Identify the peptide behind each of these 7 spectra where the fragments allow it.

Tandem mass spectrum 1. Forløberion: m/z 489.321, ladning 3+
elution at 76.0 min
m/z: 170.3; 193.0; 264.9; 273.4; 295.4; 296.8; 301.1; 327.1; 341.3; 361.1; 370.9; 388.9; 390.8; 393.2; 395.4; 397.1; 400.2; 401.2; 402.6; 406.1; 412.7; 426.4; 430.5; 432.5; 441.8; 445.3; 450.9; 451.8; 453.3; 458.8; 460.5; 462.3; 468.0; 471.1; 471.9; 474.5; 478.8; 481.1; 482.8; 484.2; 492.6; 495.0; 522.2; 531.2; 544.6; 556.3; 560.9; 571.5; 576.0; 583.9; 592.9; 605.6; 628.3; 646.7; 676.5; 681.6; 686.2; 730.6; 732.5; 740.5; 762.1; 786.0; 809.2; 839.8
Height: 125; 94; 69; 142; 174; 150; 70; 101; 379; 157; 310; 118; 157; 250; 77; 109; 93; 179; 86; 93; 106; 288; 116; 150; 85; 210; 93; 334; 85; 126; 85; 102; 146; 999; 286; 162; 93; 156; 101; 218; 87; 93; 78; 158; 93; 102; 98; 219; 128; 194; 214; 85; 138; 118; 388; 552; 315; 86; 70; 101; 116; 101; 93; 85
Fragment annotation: -
Candidate: none found

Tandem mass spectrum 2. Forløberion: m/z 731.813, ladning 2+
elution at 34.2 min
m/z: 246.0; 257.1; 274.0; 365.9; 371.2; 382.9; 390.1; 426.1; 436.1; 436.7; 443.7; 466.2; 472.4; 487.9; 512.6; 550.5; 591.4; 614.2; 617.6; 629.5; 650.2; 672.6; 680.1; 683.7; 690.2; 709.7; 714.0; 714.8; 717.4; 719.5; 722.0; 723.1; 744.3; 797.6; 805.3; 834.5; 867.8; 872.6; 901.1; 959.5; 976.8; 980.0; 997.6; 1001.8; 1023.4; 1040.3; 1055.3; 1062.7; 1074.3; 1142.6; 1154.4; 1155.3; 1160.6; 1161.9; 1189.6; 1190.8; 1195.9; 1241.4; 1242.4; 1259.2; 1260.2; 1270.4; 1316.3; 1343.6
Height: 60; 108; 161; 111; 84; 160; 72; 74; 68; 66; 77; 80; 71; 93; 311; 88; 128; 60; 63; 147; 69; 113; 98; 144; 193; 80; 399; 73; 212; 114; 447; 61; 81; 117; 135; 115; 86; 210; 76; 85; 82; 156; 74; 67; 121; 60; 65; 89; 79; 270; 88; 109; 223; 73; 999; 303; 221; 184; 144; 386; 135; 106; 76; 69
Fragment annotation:
629.5: y5
872.6: y7 +QD
959.5: y8 +S
1189.6: y10 +DD
591.4: b5
719.5: b6 +Q
834.5: b7 +D
997.6: b8 +Y
1160.6: b9 +Y
371.2: b3-H2O
1142.6: b9-H2O
Candidate: C[+71.0371]VDDSQDYYVGK, 90%

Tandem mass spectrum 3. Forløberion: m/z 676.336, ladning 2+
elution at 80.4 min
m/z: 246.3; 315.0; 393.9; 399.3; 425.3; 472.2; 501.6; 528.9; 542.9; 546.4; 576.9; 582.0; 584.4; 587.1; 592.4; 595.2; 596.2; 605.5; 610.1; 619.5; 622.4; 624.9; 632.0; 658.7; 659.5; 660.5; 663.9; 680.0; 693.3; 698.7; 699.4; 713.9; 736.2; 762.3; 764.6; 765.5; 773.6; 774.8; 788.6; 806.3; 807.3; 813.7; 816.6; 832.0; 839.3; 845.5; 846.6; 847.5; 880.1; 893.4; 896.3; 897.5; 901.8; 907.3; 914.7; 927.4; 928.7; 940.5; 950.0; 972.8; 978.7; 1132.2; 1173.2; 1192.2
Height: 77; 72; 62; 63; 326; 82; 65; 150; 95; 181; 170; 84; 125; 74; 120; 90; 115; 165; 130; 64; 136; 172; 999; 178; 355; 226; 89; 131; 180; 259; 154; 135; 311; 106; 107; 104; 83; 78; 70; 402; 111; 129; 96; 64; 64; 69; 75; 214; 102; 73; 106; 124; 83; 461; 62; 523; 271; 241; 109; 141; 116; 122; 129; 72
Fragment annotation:
425.3: y4
659.5: y6 +AY
806.3: y7 +F
546.4: b5
693.3: b6 +F
764.6: b7 +A
927.4: b8 +Y
788.6: y7-H2O
399.3: b4-H2O
807.3: y7 isotope
Candidate: VFIGEFAYTYAA, 45%

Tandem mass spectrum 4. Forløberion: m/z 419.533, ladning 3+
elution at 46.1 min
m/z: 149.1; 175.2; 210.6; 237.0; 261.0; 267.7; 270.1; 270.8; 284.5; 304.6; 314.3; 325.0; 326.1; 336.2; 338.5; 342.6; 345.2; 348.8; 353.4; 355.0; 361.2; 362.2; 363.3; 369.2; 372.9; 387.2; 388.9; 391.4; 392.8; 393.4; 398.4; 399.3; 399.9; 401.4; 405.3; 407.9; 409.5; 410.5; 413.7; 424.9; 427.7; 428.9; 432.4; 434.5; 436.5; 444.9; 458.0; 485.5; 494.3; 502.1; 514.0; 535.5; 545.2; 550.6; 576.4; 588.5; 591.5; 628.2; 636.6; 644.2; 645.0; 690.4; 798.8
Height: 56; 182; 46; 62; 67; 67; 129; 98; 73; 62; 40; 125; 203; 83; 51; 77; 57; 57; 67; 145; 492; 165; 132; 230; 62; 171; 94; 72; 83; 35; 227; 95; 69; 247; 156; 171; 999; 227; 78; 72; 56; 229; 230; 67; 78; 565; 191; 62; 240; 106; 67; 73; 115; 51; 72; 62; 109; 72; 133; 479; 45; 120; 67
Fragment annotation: -
Candidate: unidentified

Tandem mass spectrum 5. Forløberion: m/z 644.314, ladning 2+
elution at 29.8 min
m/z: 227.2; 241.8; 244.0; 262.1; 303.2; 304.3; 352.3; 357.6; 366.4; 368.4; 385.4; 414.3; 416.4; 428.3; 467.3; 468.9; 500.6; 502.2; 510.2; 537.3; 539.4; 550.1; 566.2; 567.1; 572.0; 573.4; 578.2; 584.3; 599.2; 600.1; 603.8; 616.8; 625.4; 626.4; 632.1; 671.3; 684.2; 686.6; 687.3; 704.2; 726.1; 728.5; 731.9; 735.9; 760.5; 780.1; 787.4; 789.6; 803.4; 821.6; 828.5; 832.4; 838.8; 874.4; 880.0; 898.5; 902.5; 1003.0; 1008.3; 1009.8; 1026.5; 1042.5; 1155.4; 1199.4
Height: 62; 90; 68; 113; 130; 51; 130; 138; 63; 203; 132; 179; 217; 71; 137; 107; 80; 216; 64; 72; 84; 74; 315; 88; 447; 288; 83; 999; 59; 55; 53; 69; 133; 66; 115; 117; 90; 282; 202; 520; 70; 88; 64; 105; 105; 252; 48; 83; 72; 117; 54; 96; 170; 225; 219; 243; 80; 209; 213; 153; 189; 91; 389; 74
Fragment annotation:
262.1: y2 +EN
704.2: y6
803.4: y7 +V
874.4: y8 +A
414.3: b4
584.3: b6 +AV
671.3: b7 +S
898.5: b9 +NI
1026.5: b10 +Q
1155.4: b11 +E
244.0: y2-H2O
599.2: y5-H2O
1042.5: y10-H2O
467.3: b5-H2O
566.2: b6-H2O
567.1: b6-H2O isotope
Candidate: VQGEAVSNIQEN, 99%

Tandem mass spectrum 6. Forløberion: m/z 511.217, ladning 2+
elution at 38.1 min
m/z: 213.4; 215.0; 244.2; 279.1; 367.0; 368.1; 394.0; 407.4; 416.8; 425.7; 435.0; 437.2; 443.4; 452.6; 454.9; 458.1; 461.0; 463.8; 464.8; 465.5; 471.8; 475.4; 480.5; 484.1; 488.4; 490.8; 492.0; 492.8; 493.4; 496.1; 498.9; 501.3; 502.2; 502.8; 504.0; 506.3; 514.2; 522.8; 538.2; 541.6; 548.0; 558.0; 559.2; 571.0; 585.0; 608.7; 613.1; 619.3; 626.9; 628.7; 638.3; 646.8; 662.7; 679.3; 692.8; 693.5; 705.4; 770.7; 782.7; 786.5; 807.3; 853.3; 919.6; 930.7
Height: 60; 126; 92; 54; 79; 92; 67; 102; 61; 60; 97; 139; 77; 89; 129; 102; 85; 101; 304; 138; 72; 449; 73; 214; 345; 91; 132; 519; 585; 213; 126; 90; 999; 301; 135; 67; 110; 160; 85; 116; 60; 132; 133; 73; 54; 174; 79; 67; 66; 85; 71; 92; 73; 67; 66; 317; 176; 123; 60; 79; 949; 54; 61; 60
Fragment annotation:
475.4: y4
693.5: y6 +SM
807.3: y7 +N
454.9: y8²⁺ +T
215.0: b2 +LT
502.2: precursor-H2O²⁺
Candidate: LTNSMMMHG, 95%

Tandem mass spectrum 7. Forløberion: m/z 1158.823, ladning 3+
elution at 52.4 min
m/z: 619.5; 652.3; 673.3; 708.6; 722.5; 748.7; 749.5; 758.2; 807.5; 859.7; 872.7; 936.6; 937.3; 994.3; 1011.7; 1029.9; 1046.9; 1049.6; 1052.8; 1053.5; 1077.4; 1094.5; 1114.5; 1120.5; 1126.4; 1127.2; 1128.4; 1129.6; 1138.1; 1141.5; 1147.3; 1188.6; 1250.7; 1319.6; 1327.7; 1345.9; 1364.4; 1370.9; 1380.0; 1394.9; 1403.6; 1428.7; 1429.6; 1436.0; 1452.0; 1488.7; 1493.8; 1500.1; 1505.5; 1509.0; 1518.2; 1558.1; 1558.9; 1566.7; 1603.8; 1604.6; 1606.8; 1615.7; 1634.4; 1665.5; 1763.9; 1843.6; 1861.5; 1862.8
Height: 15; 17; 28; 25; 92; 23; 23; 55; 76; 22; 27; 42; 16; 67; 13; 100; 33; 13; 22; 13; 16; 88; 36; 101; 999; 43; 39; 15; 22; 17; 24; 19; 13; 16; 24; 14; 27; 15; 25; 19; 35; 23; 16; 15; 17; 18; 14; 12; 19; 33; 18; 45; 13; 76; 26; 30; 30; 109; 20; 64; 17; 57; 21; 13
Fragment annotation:
1861.5: y15
1094.5: b11
722.5: b14²⁺ +HLV
758.2: b15²⁺ +A
807.5: b16²⁺ +V
936.6: b18²⁺ +EE
994.3: b19²⁺ +D
1029.9: b20²⁺ +A
1364.4: b25²⁺
1428.7: b26²⁺ +E
1843.6: y15-H2O
1862.8: y16-H3PO4
1380.0: b26-H3PO4²⁺
1509.0: b28-H3PO4²⁺
1126.4: precursor-H3PO4³⁺
Candidate: C[+71.0371]GSGPVHISGQHLVAVEEDAES[+79.9663]EDEEEEDVK, 85%

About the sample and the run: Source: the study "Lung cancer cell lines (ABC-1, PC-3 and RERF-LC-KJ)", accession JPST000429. Origin (species): Homo sapiens. The digestion used trypsin. Peptides were fragmented with CID and the spectra were recorded on LTQ Orbitrap. Fragment m/z values are accurate only to about 0.5.